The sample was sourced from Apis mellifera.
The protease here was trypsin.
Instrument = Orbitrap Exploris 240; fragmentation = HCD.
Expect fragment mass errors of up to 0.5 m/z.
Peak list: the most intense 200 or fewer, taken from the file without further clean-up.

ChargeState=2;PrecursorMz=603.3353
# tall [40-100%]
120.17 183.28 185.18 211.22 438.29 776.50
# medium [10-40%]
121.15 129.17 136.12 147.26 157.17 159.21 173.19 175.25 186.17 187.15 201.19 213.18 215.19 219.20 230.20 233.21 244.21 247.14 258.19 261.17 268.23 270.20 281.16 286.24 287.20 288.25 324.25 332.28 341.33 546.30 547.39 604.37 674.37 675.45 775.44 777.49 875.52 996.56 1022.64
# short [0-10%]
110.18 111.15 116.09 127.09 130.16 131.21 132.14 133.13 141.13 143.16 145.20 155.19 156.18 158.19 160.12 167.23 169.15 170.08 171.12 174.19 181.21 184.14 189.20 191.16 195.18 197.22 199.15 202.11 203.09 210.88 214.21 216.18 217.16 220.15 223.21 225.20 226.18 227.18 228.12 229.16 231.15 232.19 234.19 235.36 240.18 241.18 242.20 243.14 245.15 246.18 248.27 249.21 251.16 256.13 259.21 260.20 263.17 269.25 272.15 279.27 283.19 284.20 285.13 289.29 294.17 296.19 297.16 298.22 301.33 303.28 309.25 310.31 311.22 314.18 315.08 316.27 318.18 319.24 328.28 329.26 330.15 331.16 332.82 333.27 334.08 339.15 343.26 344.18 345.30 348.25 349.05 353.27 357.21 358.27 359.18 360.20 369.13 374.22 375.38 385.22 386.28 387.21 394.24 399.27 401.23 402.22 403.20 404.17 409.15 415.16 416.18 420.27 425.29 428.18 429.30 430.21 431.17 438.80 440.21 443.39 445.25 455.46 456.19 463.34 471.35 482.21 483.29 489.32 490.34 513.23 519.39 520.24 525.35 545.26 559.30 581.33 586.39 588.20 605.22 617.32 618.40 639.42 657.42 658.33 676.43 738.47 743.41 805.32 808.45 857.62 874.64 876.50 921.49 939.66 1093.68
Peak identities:
- y1, 175.25
- y3, 345.30
- y4, 402.22
- y5, 489.32
- y6, 546.30
- y8, 674.37
- y9, 775.44
- b2, 185.18
- b3, 332.28
- y2-NH3, 215.19
- b3-H2O, 314.18
- a2 or y1-H2O, 157.17
- imm F, 120.17
Candidate sequences:
  IAFVTGAGSGIGR (confident, 99%)
Mods: none | Chemical formula: C53H88N16O16 | Precursor error: -0.3 ppm | Bond coverage: 9 of 12 | Protein: (3R)-3-hydroxyacyl-CoA dehydrogenase (LOC552493, A0A7M7GJY4) | Location: 6-18 | Precursor neutral mass: 1204.656 Da | Order taken from the database: I1-A2, G6-A7, I11-G12